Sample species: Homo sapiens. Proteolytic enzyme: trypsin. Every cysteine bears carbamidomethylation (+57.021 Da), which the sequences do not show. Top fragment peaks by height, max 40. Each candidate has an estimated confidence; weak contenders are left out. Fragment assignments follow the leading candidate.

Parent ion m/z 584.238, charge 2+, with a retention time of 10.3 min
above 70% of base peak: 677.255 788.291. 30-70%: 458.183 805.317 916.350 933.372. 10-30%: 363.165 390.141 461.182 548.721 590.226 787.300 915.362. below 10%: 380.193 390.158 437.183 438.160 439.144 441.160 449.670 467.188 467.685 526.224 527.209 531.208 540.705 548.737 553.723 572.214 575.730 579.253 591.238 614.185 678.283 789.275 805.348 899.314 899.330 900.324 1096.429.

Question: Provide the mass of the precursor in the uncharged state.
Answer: The neutral mass is 1166.461 Da, from (m/z − 1.00728) × 2.

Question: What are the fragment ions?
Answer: 390.14: y2 +Y(ph)K, 461.18: y3 +A, 590.23: y4 +E, 677.26: y5 +S, 805.32: y6 +Q, 933.37: y7 +Q, 467.19: y7++, 1096.43: y8 +Y, 548.72: y8++, 363.17: b3 +AYQ, 572.21: y4-H2O, 787.30: y6-H2O, 788.29: y6-NH3, 915.36: y7-H2O, 916.35: y7-NH3, 458.18: y7-H2O++, 575.73: prec-NH3++

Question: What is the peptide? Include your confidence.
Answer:
- AYQQSEAY(ph)K (very strong)

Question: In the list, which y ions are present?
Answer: y2, y3, y4, y5, y6, y7 and y8.